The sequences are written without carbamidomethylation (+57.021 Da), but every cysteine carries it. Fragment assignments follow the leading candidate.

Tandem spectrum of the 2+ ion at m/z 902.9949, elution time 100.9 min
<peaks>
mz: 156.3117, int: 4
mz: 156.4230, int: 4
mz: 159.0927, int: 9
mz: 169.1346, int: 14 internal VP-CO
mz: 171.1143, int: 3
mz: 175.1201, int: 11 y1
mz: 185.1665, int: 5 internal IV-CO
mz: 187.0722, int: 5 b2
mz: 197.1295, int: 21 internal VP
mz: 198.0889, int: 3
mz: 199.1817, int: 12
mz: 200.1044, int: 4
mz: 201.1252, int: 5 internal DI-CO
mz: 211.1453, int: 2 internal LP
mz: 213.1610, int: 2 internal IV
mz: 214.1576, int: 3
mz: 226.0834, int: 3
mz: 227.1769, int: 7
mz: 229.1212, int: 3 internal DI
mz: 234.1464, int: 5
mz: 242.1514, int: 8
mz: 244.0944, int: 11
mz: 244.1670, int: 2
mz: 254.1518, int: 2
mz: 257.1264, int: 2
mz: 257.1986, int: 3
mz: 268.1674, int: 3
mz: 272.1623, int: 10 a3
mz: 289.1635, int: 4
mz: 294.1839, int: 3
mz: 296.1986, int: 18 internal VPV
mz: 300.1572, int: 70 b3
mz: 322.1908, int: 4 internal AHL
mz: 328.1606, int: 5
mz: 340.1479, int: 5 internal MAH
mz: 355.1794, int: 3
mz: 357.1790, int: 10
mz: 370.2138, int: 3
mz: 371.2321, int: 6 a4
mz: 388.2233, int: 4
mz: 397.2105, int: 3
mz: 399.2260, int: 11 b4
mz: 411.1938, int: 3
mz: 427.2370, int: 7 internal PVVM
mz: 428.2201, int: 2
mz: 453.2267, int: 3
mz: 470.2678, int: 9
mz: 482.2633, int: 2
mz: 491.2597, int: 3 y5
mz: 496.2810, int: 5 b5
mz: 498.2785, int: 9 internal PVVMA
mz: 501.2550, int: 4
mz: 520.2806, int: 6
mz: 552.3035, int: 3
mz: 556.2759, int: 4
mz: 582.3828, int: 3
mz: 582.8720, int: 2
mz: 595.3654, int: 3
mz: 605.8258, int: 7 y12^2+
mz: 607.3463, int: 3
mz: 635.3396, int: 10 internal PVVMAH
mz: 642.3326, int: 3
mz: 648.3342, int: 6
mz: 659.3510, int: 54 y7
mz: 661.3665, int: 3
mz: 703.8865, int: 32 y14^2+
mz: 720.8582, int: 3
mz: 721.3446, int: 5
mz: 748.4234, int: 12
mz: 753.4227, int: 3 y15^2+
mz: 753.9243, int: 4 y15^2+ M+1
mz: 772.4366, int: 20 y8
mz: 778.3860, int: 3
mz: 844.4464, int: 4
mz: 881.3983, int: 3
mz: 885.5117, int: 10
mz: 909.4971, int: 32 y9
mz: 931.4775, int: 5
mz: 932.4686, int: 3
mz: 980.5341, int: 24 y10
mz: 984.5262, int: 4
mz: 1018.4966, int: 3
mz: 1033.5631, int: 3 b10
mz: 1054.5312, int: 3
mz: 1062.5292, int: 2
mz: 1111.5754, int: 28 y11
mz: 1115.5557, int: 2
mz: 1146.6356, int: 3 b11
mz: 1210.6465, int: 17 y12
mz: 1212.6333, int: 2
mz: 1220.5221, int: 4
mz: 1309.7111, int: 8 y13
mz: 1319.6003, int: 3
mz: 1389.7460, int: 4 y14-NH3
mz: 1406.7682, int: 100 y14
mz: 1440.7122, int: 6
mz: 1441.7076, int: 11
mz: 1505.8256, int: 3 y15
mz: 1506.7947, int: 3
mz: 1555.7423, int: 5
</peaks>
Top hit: ADIVPVVMAHLPAGTSAR
Est. probability: 0.99
Other candidates: none
Modified residues: none; Calculated mass: 1803.9665 Da; Intensity explained: 67%; Protein: Egg-specific protein (693022, Q17219); Measured neutral mass: 1803.975 Da; Termini: one end was not made by the enzyme; Order taken from the database: A1-D2, P12-A13, G14-A17

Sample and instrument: The sample under study is from Bombyx mori. Recorded for this sample: material: whole animal; time: egg, freshly laid (white); stage: egg. The protein sample was treated with trypsin for digestion. Instrument: Orbitrap Exploris 480 (fragmentation by HCD).